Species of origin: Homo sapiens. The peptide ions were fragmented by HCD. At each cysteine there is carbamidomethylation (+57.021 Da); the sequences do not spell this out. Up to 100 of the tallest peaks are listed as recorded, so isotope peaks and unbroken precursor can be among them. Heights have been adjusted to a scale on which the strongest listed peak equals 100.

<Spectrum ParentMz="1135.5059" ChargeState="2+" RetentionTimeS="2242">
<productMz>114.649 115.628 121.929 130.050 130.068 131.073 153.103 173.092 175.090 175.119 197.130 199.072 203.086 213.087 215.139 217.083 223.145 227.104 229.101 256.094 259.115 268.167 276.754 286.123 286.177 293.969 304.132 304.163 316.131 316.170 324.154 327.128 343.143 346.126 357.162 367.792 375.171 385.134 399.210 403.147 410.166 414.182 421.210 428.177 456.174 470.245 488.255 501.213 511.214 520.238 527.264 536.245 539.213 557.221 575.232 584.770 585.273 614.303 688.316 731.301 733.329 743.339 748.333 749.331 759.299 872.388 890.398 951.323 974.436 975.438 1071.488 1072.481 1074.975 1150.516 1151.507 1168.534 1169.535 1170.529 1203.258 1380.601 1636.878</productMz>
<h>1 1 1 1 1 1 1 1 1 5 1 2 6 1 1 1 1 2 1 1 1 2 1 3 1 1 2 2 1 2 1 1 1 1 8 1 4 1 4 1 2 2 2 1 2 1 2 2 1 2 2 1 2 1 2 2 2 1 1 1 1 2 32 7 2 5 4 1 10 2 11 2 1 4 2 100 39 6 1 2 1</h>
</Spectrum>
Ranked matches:
1. MAITAGSEEPDPPPEPMSEER (confidence 99%)
Modified residues: none
Molecular formula: C94H148N24O37S2
Calculated monoisotopic mass: 2268.9879 Da
Precursor mass error: +4.1 ppm
Intensity explained: 81%
Bonds covered: 11 of 20
Organism: Homo sapiens
Precursor neutral mass: 2268.997 Da
Order not fixed by the main ion series: M1-A2, T4-A5, G6-E9, P10-D11, P14-E15, P16-M17, S18-E19
Peak labels: 175.12 is y1 | 304.16 is y2 | 520.24 is y4 | 748.33 is y6 | 974.44 is y8 | 1071.49 is y9 | 1168.53 is y10 | 584.77 is y10²⁺ | 203.09 is b2 | 316.17 is b3 | 488.26 is b5 | 890.40 is b9 | 731.30 is y6-NH3 | 1150.52 is y10-H2O | 399.21 is b4-H2O | 470.25 is b5-H2O | 527.26 is b6-H2O | 614.30 is b7-H2O | 743.34 is b8-H2O | 872.39 is b9-H2O | 175.09 is a2 | 173.09 is internal TA | 197.13 is internal IT-H2O | 199.07 is internal SE-H2O | 213.09 is internal PD | 215.14 is internal IT | 217.08 is internal SE | 227.10 is internal EP | 229.10 is internal PM | 268.17 is internal AIT-H2O | 286.18 is internal AIT | 316.13 is internal PMS | 324.15 is internal PPE | 346.13 is internal SEE | 403.15 is internal GSEE | 421.21 is internal PPPE | 585.27 is y10²⁺+i | 749.33 is y6+i | 975.44 is y8+i | 1169.54 is y10+i | 1170.53 is y10+2i